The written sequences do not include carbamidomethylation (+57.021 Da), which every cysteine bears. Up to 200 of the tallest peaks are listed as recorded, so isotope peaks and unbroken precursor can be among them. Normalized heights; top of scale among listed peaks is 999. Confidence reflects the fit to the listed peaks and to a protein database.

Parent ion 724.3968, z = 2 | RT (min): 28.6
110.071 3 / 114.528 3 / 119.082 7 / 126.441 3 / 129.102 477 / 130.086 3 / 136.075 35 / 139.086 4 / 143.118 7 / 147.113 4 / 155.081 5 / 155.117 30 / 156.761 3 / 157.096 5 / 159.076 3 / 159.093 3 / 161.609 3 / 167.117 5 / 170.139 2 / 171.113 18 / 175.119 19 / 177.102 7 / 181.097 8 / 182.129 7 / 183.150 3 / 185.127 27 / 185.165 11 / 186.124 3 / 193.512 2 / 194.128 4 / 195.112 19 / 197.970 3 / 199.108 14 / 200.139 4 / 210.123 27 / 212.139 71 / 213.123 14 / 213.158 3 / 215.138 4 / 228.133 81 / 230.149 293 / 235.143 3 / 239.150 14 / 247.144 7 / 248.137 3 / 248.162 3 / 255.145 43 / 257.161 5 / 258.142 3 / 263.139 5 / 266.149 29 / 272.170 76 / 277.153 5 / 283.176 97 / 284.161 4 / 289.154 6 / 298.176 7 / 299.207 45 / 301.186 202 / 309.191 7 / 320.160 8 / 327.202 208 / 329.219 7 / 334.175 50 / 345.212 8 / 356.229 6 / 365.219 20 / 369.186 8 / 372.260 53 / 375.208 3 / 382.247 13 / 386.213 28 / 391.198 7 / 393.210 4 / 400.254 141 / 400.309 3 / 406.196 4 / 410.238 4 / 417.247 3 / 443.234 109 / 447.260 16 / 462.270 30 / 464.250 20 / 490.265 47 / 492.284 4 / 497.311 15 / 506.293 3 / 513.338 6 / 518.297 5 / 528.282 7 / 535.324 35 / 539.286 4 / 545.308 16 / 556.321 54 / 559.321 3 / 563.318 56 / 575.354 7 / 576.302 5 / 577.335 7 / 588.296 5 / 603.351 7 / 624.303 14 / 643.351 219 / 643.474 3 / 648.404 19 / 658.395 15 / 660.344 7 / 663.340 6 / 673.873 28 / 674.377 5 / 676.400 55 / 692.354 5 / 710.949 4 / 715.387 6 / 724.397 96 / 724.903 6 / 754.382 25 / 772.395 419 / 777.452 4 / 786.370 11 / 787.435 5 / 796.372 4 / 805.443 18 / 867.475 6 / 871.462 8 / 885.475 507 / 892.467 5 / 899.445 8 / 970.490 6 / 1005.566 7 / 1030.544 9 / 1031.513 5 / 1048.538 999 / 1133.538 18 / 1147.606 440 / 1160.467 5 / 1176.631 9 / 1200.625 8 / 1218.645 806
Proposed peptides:
1. TKAVYIESIGNPR (secure, 99%)
Theoretical neutral mass: 1446.7831 Da
Explained intensity: 79%
Bond coverage: 12 of 12
Protein match: O-acetylhomoserine aminocarboxypropyltransferase (SMACR_02379, A0A8S8ZSU4)
Species: Sordaria macrospora
Peak annotations: 175.119: y1, 272.170: y2, 386.213: y3, 443.234: y4, 556.321: y5, 643.351: y6, 772.395: y7, 885.475: y8, 1048.538: y9, 1147.606: y10, 1218.645: y11, 673.873: y12(2+), 230.149: b2, 301.186: b3, 400.254: b4, 563.318: b5, 676.400: b6, 805.443: b7, 892.467: b8, 1005.566: b9, 1176.631: b11, 255.145: y2-NH3, 369.186: y3-NH3, 539.286: y5-NH3, 754.382: y7-H2O, 1031.513: y9-NH3, 1200.625: y11-H2O, 212.139: b2-H2O, 213.123: b2-NH3, 283.176: b3-H2O, 284.161: b3-NH3, 382.247: b4-H2O, 545.308: b5-H2O, 658.395: b6-H2O, 787.435: b7-H2O, 372.260: a4, 535.324: a5, 648.404: a6, 777.452: a7, 715.387: prec-H2O(2+), 724.397: prec(2+), 143.118: internal AV-CO, 171.113: internal AV, 200.139: internal KA, 235.143: internal VY-CO, 258.142: internal SIG, 263.139: internal VY, 277.153: internal YI, 299.207: internal KAV, 334.175: internal AVY, 406.196: internal YIE, 447.260: internal AVYI, 462.270: internal KAVY, 136.075: immonium Y, 674.377: y12(2+)+i, 724.903: prec(2+)+i

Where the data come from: Organism of origin: Sordaria macrospora. Experimental condition: strain: R19027 (wild type); genotype: wild type; genome: PRJNA391581; material: mycelium; time: 7 days; medium: BMM liquid medium; method: trypsin digestion, pH 8. The digestion used trypsin.